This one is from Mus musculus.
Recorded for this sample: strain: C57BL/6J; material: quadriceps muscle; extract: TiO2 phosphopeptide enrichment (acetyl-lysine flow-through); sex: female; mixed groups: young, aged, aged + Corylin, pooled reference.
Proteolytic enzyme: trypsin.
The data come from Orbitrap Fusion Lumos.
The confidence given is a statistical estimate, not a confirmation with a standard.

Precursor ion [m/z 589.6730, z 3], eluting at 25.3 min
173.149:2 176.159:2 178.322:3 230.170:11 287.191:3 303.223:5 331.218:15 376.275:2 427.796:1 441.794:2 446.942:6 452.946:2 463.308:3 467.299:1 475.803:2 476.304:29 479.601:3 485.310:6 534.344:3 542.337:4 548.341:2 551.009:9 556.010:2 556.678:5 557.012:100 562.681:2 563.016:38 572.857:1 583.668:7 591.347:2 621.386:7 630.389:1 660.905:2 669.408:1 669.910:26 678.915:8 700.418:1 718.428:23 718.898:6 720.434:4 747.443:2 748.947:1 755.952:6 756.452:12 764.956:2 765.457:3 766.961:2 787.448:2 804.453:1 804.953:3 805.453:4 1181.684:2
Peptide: [TMT6plex]-TPPK[TMT6plex]S[Phospho]PSASK[TMT6plex]
Confidence: 0.99
Lower-ranked matches: none in contention
Monoisotopic mass: 1765.9948 Da; Mass error: +1.3 ppm; Intensity explained: 62%; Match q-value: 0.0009; Species: Mus musculus
Peaks accounted for:
173.149 2 none
176.159 2 none
178.322 3 none
230.170 11 tag ion
287.191 3 none
303.223 5 a1
331.218 15 b1
376.275 2 y1
427.796 1 none
441.794 2 b4++
446.942 6 none
452.946 2 none
463.308 3 y2
467.299 1 none
475.803 2 none
476.304 29 b5-H3PO4++
479.601 3 y9+++
485.310 6 none
534.344 3 y3
542.337 4 none
548.341 2 none
551.009 9 none
556.010 2 none
556.678 5 none
557.012 100 p-H3PO4+++
562.681 2 none
563.016 38 none
572.857 1 y7-H3PO4++
583.668 7 p-H2O+++
591.347 2 none
621.386 7 none
630.389 1 none
660.905 2 none
669.408 1 none
669.910 26 y9-H3PO4++
678.915 8 none
700.418 1 y5-H2O
718.428 23 y5
718.898 6 y9++
720.434 4 none
747.443 2 none
748.947 1 none
755.952 6 none
756.452 12 none
764.956 2 none
765.457 3 none
766.961 2 none
787.448 2 y6-H3PO4
804.453 1 none
804.953 3 none
805.453 4 none
1181.684 2 none